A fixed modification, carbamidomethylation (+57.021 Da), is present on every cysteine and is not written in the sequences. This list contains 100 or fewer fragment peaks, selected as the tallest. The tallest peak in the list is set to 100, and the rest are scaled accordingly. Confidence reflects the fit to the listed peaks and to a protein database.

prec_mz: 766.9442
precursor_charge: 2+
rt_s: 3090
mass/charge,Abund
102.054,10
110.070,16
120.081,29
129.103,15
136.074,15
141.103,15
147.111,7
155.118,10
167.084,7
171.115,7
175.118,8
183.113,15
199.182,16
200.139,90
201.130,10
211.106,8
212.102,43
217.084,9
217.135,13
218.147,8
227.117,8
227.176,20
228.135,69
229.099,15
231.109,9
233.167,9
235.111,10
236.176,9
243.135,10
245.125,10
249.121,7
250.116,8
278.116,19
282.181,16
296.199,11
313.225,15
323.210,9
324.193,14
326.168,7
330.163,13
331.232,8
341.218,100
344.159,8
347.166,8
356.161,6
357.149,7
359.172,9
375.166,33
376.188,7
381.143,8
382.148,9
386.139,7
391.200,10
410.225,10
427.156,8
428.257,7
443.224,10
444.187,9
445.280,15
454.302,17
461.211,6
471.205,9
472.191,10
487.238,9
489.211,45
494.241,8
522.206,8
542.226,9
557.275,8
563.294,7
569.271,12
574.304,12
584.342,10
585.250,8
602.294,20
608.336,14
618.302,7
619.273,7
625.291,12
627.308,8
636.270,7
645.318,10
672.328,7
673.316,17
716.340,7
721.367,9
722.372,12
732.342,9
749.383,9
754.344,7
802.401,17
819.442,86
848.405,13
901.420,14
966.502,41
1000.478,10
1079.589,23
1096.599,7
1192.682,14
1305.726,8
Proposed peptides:
- NLLLLFPNYNLAK [0.99]
Modified residues: none | Formula: C74H117N17O18 | Calculated mass: 1531.8762 Da | Intensity explained: 56% | Protein's organism: Oryctolagus cuniculus | Stretches of unproven order: N1-L2
Peaks accounted for: 120.081 is immonium F | 129.103 is y1-H2O+ | 136.074 is immonium Y | 147.111 is y1+ | 199.182 is internal-LL-CO | 200.139 is a2+ | 211.106 is b2-NH3+ | 212.102 is internal-PN | 218.147 is y2+ | 227.176 is internal-LL | 228.135 is b2+ | 313.225 is a3+ | 323.210 is b3-H2O+ | 324.193 is b3-NH3+ | 331.232 is y3+ | 341.218 is b3+ | 359.172 is internal-FPN | 375.166 is internal-PNY | 391.200 is internal-YNL | 410.225 is y7++ | 428.257 is y4-NH3+ | 445.280 is y4+ | 454.302 is b4+ | 489.211 is internal-PNYN | 602.294 is internal-PNYNL | 608.336 is y5+ | 722.372 is y6+ | 802.401 is y7-NH3+ | 819.442 is y7+ | 966.502 is y8+ | 1079.589 is y9+ | 1192.682 is y10+

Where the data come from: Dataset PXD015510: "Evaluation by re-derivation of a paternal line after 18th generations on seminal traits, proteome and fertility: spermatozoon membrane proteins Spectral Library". Sampled organism(s): Oryctolagus cuniculus cuniculus. Recorded for this sample: strain: paternal line R; material: spermatozoa. Digest: trypsin. Analysis was carried out on TripleTOF 5600.